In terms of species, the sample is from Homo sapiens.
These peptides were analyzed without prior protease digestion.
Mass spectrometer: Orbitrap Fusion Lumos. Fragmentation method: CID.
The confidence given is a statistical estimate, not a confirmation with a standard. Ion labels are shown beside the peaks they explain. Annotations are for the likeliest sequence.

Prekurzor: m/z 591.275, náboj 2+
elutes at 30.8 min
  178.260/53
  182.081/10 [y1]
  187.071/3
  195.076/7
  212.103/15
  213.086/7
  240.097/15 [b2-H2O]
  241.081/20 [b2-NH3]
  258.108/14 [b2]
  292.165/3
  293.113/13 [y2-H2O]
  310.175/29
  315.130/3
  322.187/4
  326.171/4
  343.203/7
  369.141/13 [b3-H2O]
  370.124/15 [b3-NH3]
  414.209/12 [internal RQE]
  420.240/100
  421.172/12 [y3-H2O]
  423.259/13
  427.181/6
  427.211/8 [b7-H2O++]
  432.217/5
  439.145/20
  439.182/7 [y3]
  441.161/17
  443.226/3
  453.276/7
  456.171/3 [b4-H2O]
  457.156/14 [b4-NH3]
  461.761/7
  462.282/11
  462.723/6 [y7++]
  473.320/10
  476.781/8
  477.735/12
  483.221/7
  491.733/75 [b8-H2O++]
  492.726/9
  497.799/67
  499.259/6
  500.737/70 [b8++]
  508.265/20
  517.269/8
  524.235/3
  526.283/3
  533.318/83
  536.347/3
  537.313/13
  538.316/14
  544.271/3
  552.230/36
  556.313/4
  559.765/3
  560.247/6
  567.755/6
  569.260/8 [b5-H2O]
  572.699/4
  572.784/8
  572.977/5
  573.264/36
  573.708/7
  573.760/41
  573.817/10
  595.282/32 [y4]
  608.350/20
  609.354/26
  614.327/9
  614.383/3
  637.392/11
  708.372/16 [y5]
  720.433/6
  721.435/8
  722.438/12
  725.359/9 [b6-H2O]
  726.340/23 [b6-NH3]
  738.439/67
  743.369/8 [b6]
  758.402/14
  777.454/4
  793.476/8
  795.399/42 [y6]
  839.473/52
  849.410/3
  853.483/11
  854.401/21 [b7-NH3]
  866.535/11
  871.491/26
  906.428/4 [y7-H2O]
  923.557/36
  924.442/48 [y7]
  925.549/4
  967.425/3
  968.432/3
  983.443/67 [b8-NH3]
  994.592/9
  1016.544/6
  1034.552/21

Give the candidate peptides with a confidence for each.
QEESLRQEY
P(correct): 0.99
Probable second peptide in the scan: DAAGKTTILYK/2 at m/z 590.83, with 187.071: b2, 310.175: y2, 315.130: b4, 423.259: y3, 443.226: b5, 536.347: y4, 544.271: b6, 637.392: y5, 738.439: y6, 758.402: b8, 866.535: y7, 871.491: b9, 923.557: y8, 994.592: y9, 1034.552: b10